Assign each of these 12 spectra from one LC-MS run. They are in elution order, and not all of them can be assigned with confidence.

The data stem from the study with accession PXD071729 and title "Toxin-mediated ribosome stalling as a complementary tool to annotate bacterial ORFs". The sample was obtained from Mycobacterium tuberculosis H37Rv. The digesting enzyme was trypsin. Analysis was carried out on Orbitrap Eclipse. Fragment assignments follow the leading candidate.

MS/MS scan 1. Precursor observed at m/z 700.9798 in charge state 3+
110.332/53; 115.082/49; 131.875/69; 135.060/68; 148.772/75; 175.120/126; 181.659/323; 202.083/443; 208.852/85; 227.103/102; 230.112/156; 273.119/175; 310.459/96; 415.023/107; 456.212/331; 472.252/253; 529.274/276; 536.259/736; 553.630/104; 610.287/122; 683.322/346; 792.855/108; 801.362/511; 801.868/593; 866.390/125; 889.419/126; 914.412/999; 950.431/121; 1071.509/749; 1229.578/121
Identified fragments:
175.120  y1 +R
529.274  y5
801.362  y16++
914.412  y18++ +PE
202.083  b2 +SN
273.119  b3 +A
792.855  y16-NH3++
801.868  y16++ M+1
Proposed peptide: SNAPEPDRSAGESGSEPAGER isolated at M+1
Probability correct: 90%
Not ruled out: none close
PTMs: none
Backbone bonds with an ion: 5 of 20

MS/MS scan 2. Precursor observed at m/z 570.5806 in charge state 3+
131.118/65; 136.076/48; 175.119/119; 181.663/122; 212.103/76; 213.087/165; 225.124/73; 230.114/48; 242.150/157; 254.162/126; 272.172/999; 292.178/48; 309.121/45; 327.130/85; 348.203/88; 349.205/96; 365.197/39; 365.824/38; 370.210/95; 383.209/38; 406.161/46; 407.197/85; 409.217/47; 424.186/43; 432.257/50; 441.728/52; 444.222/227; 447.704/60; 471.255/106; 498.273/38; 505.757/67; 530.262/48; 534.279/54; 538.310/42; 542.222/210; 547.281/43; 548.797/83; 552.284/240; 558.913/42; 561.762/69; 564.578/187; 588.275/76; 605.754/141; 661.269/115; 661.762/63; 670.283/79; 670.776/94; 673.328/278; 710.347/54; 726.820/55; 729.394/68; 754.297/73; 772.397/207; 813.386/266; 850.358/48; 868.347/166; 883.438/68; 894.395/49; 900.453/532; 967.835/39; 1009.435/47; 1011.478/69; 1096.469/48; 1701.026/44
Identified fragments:
432.257  y3 +REK
547.281  y4 +D
710.347  y5 +Y
894.395  y7 +S[-18.0106]D
447.704  y7++
1009.435  y8 +D
1096.469  y9 +S
605.754  y10++ +N
670.283  y11++ +E
726.820  y12++ +I
530.262  y4-NH3
661.269  y11-H2O++
661.762  y11-NH3++
868.347  b8-NH3
230.114  a2
564.578  p-H2O+++
136.076  immonium Y
Proposed peptide: QEIENSDS[-18.0106]DYDREK
Probability correct: 50%
Not ruled out: QEIENSDSD[-18.0106]YDREK (confidence 35%)
The peaks do not settle the modification site.

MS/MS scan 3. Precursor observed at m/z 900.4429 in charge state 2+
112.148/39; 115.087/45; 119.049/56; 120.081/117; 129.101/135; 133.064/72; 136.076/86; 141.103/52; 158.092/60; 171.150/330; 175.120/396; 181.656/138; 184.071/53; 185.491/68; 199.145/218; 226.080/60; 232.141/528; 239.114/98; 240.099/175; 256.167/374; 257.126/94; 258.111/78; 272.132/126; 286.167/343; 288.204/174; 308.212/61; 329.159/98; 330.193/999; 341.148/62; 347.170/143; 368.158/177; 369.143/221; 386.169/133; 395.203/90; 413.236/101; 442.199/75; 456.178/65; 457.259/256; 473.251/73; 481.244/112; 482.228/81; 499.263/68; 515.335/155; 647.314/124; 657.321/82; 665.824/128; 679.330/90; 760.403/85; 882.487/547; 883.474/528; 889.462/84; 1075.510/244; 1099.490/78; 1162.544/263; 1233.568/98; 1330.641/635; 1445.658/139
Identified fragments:
175.120  y1 +R
232.141  y2 +G
347.170  y3 +N[+0.9840]
647.314  y6 +TAQ
760.403  y7 +I
1075.510  y10 +GEE
1162.544  y11 +S
1233.568  y12 +A
1330.641  y13 +P
665.824  y13++
1445.658  y14 +D
199.145  b2 +VV
256.167  b3 +G
158.092  y1-NH3
329.159  y3-H2O
171.150  a2
442.199  int(PASGE)
Proposed peptide: VVGVDPASGEEITAQN[+0.9840]GR
Probability correct: 99%
Not ruled out: none close
PTMs: deamidation on N16
Mass error: +0.8 ppm
Backbone bonds with an ion: 12 of 17

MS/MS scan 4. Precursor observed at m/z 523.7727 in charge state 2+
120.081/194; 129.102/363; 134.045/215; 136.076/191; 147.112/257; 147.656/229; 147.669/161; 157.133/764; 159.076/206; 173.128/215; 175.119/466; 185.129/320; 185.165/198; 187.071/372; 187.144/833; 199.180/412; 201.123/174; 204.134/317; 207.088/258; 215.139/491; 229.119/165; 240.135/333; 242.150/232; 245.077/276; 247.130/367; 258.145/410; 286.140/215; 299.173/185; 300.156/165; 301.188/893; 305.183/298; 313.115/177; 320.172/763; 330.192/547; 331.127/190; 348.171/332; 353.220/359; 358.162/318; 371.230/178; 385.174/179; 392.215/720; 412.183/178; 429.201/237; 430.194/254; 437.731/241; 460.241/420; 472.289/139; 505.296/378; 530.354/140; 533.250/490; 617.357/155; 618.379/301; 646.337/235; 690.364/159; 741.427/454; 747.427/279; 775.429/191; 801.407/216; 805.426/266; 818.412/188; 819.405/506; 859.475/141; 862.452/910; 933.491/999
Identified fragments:
134.045  y1 +D
247.130  y2 +I
348.171  y3 +T
617.357  y6 +IGV
331.127  b4
430.194  b5 +V
229.119  y2-H2O
313.115  b4-H2O
412.183  b5-H2O
Proposed peptide: GSGEVIGVTID
Probability correct: 85%
Not ruled out: none close
PTMs: none
Mass error: +1.6 ppm
Backbone bonds with an ion: 5 of 10

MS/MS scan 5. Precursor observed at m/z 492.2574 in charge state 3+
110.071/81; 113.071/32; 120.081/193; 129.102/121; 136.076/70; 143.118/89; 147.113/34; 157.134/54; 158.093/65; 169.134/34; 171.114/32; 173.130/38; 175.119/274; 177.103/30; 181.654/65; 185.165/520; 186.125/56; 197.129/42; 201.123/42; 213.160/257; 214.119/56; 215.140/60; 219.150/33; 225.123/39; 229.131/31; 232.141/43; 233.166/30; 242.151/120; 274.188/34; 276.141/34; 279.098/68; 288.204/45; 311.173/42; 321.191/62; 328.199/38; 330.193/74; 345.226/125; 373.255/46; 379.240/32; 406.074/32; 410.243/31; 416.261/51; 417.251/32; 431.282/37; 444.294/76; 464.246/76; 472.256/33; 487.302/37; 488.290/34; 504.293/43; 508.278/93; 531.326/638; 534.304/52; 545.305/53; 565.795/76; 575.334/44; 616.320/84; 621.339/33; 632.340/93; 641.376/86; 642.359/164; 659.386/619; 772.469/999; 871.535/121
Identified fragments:
175.119  y1 +R
288.204  y2 +L
379.240  y6++
508.278  y8++ +EE
565.795  y9++ +D
616.320  y10++ +T
158.093  y1-NH3
225.123  b2-H2O
215.140  a2
Proposed peptide: ELTDEELAERLR isolated at M+1
Probability correct: 90%
Not ruled out: none close
PTMs: none
Backbone bonds with an ion: 6 of 11

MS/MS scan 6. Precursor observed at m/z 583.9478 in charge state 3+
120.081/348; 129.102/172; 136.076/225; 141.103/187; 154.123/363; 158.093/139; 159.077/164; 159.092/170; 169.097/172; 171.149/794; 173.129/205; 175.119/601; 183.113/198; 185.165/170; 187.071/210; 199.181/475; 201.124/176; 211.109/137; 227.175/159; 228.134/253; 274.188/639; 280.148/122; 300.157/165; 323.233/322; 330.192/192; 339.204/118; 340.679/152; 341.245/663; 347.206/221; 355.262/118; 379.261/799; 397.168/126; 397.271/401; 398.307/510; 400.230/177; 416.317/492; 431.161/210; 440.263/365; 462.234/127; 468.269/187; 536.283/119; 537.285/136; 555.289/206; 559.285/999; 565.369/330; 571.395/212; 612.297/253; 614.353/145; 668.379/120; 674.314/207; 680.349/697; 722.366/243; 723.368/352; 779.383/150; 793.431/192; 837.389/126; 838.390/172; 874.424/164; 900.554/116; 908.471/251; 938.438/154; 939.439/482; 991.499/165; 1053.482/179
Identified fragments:
175.119  y1 +R
347.206  y3 +TA
462.234  y4 +D
559.285  y5 +P
280.148  y5++
674.314  y6 +D
874.424  y8 +SL
158.093  y1-NH3
120.081  immonium F
159.092  immonium W
Proposed peptide: WNDQFALSLDPDTAR isolated at M+1
Probability correct: 90%
Not ruled out: none close
PTMs: none
Backbone bonds with an ion: 6 of 14

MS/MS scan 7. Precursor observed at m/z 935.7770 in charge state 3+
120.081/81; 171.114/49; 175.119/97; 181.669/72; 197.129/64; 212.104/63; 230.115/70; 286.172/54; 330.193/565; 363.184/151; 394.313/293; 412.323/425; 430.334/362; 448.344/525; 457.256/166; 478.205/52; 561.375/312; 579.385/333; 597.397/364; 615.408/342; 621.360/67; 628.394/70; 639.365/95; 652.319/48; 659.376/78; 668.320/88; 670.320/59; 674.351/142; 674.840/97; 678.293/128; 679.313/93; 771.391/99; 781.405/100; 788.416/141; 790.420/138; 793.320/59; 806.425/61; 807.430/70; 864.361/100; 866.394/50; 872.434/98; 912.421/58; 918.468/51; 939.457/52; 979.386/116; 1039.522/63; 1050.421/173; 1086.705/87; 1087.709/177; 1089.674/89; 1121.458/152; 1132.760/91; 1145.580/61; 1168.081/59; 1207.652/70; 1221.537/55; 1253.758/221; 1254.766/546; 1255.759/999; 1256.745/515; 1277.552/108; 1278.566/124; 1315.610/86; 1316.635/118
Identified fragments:
175.119  y1 +R
363.184  y3 +MG
478.205  y4 +D
678.293  y6 +AE
793.320  y7 +D
864.361  y8 +A
979.386  y9 +D
1050.421  y10 +A
1121.458  y11 +A
1277.552  y13 +GV
230.115  b3 +AGT
674.351  b7
1315.610  b13
212.104  b3-H2O
939.457  b10-NH3
1039.522  b11-H2O
120.081  immonium F
1278.566  y13 M+1
Proposed peptide: AGTFPTVNPATEEVLGVAADADAEDMGR isolated at M+1
Probability correct: 90%
Not ruled out: none close
PTMs: none
Backbone bonds with an ion: 13 of 27

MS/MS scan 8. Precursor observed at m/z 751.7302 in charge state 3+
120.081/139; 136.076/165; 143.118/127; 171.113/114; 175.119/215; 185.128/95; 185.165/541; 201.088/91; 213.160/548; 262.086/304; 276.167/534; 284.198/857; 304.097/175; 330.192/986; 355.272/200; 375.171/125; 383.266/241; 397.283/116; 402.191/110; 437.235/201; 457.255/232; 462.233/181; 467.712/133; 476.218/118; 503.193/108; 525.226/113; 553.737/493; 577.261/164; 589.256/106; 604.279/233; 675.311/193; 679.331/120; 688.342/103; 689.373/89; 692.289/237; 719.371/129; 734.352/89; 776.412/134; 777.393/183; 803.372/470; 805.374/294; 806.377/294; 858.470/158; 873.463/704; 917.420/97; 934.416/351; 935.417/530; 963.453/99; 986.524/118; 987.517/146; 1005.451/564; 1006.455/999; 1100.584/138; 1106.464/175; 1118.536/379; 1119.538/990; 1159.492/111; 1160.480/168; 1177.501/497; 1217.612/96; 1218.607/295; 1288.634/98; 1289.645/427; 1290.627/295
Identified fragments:
175.119  y1 +R
276.167  y2 +T
777.393  y7
213.160  b2 +LV
284.198  b3 +A
383.266  b4 +V
457.255  y4-H2O
185.165  a2
355.272  a4
120.081  immonium F
Proposed peptide: LVAVLAAAFDAQHPATNSAQTR isolated at M+1
Probability correct: 70%
Not ruled out: EAPVLPHSTVSYVPSAAIVC[+57.0215]R (confidence 15%)
More than one peptide fits the precursor and some of the fragments.

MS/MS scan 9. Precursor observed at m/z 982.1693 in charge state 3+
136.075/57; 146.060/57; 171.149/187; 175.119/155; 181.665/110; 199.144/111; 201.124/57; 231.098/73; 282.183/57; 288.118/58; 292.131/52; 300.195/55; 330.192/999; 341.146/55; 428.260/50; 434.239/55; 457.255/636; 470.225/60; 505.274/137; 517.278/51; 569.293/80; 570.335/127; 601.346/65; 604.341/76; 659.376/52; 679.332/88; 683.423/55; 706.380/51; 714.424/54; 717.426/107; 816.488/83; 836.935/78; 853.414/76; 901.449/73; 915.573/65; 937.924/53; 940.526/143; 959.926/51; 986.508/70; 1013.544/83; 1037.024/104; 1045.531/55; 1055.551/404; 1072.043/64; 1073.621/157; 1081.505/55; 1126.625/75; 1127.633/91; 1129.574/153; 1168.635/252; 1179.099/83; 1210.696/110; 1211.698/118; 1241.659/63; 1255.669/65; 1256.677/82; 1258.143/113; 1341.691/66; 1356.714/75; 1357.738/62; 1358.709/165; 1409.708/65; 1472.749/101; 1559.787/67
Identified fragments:
175.119  y1 +R
434.239  y4 +ATS
505.274  y5 +A
604.341  y6 +V
717.426  y7 +L
816.488  y8 +V
915.573  y9 +V
1073.621  y11 +SA
1210.696  y12 +H
836.935  y16++
901.449  y17++ +E
986.508  y19++ +AV
1037.024  y20++ +T
1129.574  y22++ +NA
1179.099  y23++ +V
1258.143  y25++ +GT
199.144  b2 +VV
300.195  b3 +T
1358.709  b14
1341.691  b27++
282.183  b3-H2O
569.293  b6-H2O
171.149  a2
1211.698  y12 M+1
Proposed peptide: VVTEGTVNATAVESMN[+0.9840]EHSAVVLVAATSR isolated at M+1
Probability correct: 80%
Not ruled out: VVTEGTVN[+0.9840]ATAVESMNEHSAVVLVAATSR isolated at M+1 (confidence 5%)

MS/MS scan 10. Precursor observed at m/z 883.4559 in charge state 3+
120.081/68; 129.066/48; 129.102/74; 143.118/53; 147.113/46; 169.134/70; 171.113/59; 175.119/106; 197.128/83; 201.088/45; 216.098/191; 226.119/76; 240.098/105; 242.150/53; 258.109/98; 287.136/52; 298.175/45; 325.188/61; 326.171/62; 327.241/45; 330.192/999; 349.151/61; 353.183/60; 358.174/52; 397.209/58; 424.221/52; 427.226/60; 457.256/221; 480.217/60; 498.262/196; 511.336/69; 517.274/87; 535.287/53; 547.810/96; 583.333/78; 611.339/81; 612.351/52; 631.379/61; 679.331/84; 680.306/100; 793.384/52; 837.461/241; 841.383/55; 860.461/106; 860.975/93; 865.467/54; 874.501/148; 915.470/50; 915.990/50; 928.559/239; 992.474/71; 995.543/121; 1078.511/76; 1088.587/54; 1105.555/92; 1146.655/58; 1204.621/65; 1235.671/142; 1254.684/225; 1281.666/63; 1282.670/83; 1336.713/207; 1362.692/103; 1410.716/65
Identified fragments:
147.113  y1 +K
631.379  y6
1281.666  y12
1410.716  y13 +E
860.461  y16++ +PVI
216.098  b2 +NT
287.136  b3 +A
358.174  b4 +A
129.102  y1-H2O
915.990  y17-NH3++
120.081  immonium F
1282.670  y12 M+1
Proposed peptide: NTAAAELEQPVIETDSFTVDLAGKK isolated at M+1
Probability correct: 90%
Not ruled out: none close
PTMs: none
Backbone bonds with an ion: 8 of 24

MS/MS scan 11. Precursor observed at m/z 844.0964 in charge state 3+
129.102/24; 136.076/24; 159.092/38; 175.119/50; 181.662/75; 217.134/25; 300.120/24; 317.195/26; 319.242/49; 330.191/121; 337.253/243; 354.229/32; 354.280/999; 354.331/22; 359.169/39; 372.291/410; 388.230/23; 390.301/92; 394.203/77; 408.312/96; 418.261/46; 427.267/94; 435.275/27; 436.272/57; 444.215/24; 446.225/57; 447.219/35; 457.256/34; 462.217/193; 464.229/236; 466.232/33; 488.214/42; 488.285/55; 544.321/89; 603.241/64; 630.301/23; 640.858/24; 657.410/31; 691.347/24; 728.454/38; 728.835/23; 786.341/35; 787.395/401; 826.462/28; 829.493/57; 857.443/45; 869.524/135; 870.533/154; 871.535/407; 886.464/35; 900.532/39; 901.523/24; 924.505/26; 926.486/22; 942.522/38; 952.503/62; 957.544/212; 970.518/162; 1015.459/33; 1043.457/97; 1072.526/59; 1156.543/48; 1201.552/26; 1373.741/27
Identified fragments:
175.119  y1 +R
317.195  y3 +AA
388.230  y4 +A
544.321  y6 +GV
657.410  y7 +L
728.454  y8 +A
829.493  y9 +T
900.532  y10 +A
957.544  y11 +G
1373.741  y15
786.341  b7
1043.457  b9 +WA
1156.543  b10 +I
728.835  b13-NH3++
1015.459  a9
159.092  immonium W
Proposed peptide: PRTDNDSWAITESVGATALGVAAAR isolated at M+1
Probability correct: 90%
Not ruled out: none close
PTMs: none
Backbone bonds with an ion: 12 of 24

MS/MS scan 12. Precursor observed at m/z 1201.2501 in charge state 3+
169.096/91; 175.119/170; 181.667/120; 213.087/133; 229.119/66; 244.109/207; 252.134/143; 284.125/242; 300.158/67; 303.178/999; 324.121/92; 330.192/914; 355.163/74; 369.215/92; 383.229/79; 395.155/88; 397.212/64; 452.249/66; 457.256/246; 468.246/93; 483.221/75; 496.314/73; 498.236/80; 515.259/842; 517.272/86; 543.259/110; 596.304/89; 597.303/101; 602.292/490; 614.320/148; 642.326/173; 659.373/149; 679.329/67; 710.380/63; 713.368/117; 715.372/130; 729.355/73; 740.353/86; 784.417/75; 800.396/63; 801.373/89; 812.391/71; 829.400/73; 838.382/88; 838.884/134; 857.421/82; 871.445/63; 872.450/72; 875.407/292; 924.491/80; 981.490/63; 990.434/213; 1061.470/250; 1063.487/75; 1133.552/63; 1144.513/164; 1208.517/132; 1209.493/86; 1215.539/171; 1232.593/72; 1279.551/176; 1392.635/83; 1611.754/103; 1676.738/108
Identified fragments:
175.119  y1 +R
303.178  y2 +Q
515.259  y4 +PD
602.292  y5 +S
715.372  y6 +L
875.407  y7 +C[+57.0215]
990.434  y8 +D
1061.470  y9 +A
1208.517  y10 +M[+15.9949]
1279.551  y11 +A
1392.635  y12 +L
838.382  y15++ +PDA
244.109  b2 +GW
543.259  b5 +IDA
642.326  b6 +V
713.368  b7 +A
800.396  b8 +S
857.421  b9 +G
498.236  y4-NH3
1144.513  y10-CH4SO
1215.539  y11-CH4SO
1611.754  y15-CH4SO
169.096  int(PA)
213.087  int(PD)
229.119  int(ID)
284.125  int(PDA)
300.158  int(IDA)
383.229  int(PATI)
397.212  int(PDAL)
468.246  int(PDALA)
496.314  int(PATII)
838.884  y15++ M+1
Proposed peptide: GWIDAVASGLGSSPATIIVEPDALAM[+15.9949]ADC[+57.0215]LSPDQR isolated at M+2
Probability correct: 99%
Not ruled out: none close
PTMs: oxidation on M26 and carbamidomethylation on C29
Backbone bonds with an ion: 18 of 34